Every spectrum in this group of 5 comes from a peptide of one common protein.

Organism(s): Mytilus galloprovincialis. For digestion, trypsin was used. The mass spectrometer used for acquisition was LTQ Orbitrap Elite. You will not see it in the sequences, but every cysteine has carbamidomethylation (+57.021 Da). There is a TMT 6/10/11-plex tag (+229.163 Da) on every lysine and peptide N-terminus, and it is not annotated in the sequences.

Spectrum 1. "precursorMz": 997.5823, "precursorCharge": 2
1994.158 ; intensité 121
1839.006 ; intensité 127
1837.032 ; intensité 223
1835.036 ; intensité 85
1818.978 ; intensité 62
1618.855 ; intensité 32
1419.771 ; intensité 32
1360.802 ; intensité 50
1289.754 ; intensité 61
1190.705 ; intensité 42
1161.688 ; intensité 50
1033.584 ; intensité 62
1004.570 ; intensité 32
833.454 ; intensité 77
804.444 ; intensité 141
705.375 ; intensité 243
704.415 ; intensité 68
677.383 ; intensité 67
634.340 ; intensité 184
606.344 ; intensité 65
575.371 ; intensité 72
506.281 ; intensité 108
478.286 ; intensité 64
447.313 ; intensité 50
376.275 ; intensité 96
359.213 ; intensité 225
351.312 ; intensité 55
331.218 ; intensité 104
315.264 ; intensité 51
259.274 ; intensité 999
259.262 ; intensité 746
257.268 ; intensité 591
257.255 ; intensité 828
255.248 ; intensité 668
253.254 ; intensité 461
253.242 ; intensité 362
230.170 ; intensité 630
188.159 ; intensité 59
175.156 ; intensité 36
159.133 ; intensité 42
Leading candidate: EFQAVKEEQAK - near certain, 99%
Identified fragments: 230.170 intact tag, 331.218 a1, 359.213 b1, 376.275 y1, 447.313 y2, 478.286 a2, 506.281 b2, 575.371 y3, 606.344 a3, 634.340 b3, 677.383 a4, 704.415 y4, 705.375 b4, 804.444 b5, 833.454 y5, 1161.688 b6, 1190.705 y6, 1419.771 b8, 1994.158 parent

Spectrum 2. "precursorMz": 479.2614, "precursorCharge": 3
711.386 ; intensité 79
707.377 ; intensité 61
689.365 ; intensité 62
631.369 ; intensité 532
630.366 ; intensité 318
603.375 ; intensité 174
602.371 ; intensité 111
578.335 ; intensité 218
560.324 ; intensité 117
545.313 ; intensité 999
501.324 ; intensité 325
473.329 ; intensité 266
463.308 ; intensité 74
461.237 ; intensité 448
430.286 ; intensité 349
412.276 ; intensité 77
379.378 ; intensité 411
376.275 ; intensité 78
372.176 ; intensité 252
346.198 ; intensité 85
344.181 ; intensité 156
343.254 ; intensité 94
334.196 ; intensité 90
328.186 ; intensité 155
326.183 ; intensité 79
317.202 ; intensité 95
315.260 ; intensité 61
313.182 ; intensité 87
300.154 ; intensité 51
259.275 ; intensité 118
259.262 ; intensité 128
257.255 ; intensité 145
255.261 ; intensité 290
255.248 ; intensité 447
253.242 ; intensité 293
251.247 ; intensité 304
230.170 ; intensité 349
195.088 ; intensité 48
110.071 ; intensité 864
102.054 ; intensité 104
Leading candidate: LSDPSEDSK - near certain, 99%
Identified fragments: 102.054 E immonium, 230.170 intact tag, 315.260 a1, 343.254 b1, 376.275 y1, 412.276 b2-H2O, 430.286 b2, 463.308 y2, 545.313 b3, 560.324 y3-H2O, 578.335 y3, 689.365 y4-H2O, 707.377 y4, 711.386 b5-H2O

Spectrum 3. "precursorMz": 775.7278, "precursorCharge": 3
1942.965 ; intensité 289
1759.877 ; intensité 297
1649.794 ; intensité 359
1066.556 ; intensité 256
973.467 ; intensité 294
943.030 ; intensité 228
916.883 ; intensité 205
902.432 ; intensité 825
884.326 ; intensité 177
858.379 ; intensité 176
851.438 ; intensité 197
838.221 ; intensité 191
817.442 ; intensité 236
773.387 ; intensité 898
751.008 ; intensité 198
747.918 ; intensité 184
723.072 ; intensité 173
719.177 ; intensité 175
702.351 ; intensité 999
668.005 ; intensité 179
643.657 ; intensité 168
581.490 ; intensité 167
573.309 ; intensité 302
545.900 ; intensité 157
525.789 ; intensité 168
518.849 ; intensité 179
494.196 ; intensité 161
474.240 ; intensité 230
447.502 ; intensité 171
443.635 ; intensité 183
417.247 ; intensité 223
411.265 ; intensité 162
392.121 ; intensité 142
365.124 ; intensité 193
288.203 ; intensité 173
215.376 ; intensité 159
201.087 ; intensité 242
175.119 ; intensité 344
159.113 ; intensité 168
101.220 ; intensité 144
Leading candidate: DEVEAEATSVTFTLADEIR - near certain, 99%
Identified fragments: 175.119 y1, 201.087 int EA, 288.203 y2, 417.247 y3, 474.240 b2, 573.309 b3, 702.351 b4, 773.387 b5, 817.442 y7, 902.432 b6, 973.467 b7

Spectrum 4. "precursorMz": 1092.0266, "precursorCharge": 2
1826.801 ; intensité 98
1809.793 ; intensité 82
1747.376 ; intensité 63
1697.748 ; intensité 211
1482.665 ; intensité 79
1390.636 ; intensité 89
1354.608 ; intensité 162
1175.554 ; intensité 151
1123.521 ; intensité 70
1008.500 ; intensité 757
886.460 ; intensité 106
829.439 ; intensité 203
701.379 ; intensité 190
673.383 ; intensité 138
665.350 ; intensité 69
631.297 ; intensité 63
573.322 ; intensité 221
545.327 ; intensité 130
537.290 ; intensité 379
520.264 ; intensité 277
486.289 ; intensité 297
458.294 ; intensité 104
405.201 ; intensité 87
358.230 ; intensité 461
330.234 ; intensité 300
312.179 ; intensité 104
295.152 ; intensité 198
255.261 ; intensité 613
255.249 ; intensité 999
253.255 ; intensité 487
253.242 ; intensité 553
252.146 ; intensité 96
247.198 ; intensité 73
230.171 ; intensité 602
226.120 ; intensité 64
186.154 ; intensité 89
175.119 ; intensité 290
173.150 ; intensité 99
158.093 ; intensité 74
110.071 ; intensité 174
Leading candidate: QQSQQGSSDSQQQPQHR - near certain, 99%
Identified fragments: 110.071 H immonium, 158.093 y1-NH3, 175.119 y1, 226.120 int QP, 230.171 intact tag, 295.152 y2-NH3, 312.179 y2, 330.234 a1, 358.230 b1, 458.294 a2, 486.289 b2, 520.264 y4-NH3, 537.290 y4, 545.327 a3, 573.322 b3, 665.350 y5, 673.383 a4, 701.379 b4, 829.439 b5, 886.460 b6, 1008.500 y8, 1123.521 y9, 1175.554 b9, 1354.608 y12, 1390.636 b11, 1482.665 y13, 1697.748 y15

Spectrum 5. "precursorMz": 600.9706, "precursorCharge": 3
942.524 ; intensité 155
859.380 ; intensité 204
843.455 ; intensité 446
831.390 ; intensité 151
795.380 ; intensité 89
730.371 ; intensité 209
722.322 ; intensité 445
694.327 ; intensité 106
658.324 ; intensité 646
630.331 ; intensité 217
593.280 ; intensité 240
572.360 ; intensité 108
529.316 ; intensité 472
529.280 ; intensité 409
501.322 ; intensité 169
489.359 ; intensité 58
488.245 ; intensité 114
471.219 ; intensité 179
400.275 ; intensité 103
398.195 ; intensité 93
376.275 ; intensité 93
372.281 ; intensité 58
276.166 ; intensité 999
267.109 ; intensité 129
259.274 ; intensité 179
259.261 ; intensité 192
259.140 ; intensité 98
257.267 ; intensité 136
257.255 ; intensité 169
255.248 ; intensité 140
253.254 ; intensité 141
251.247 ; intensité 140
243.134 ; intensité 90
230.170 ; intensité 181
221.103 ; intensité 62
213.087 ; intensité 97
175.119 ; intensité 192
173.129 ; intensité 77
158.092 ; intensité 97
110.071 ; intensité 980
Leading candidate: TM(ox)DEHVIELPDTR - near certain, 99%
Identified fragments: 110.071 H immonium, 158.092 y1-NH3, 175.119 y1, 213.087 int PD, 230.170 intact tag, 243.134 int IE, 259.140 y2-NH3, 267.109 int EH, 276.166 y2, 471.219 y4-NH3, 488.245 y4, 529.280 b3-CH4SO, 593.280 b3, 658.324 b4-CH4SO, 694.327 a4, 722.322 b4, 730.371 y6, 795.380 b5-CH4SO, 831.390 a5, 843.455 y7, 859.380 b5, 942.524 y8

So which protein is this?
Vitellogenin (MGAL_10B083961, A0A8B6F3S5).